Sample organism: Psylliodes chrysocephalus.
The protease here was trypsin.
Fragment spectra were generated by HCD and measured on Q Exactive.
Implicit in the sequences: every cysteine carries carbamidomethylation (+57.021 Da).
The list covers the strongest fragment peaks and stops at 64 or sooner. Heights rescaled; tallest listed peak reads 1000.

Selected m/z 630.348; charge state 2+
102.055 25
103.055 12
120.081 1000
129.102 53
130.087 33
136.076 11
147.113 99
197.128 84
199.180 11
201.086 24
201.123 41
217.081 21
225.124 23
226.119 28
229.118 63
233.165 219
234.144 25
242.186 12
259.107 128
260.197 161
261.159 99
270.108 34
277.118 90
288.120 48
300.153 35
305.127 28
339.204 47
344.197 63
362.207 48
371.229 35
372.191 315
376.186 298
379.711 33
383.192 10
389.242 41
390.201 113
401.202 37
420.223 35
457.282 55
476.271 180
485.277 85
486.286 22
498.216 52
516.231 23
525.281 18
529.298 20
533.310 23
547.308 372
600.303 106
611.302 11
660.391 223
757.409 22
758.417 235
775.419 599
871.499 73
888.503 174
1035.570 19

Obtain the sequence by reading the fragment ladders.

The precursor sits at m/z 630.348 with charge 2+, so the neutral mass is 1258.681 Da.

We read the y series from the C-terminus, starting from water plus a proton (19.018):
y1 147.113: +128.095 = K
y2 260.197: +113.084 = L/I
y3 389.242: +129.045 = E
y4 476.271: +87.029 = S
y5 547.308: +71.037 = A
y6 660.391: +113.083 = L/I
y7 775.419: +115.028 = D
y8 888.503: +113.084 = L/I
y9 1035.570: +147.067 = F
Remainder from the last y ion to MH+: 224.12 = a gap, not read here

Stepping through the b ions from the N-terminus, beginning from a proton (1.007):
b(n) 225.124: +224.117 = a gap, not read here
b(n) 372.191: +147.067 = F
b(n) 485.277: +113.086 = L/I
b(n) 600.303: +115.026 = D

What the steps support is {224.117}FLDLASELK; they leave the rest open. Each L may be isoleucine.

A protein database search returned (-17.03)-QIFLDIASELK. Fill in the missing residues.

(-17.03)-QI accounts for the 224.117 gap (calc. 224.116).
Total: 1258.681 Da calculated, 1258.681 Da from the precursor.

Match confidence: 99%
Labelled peaks: imm F at 120.081; y_7 at 775.419; y_5 at 547.308; b_3 at 372.191; internal FLD at 376.186; y_6 at 660.391; internal IF-CO at 233.165; y_4 at 476.271; y_8 at 888.503; y_2 at 260.197; b_5 at 600.303; internal IF at 261.159; y_1 at 147.113; b_4 at 485.277; a_2 at 197.128; a_3 at 344.197; internal LD at 229.118; a_4 at 457.282; y_1-H2O at 129.102; internal ASE at 288.120; internal LD-CO at 201.123; y_3 at 389.242; internal IASE at 401.202; y_3-H2O at 371.229; internal DIA at 300.153; internal ASE-H2O at 270.108; y_1-NH3 at 130.087; imm E at 102.055; b_2 at 225.124; y_7-H2O at 757.409; internal SE at 217.081; y_5-H2O at 529.298; y_9 at 1035.570; y_2-H2O at 242.186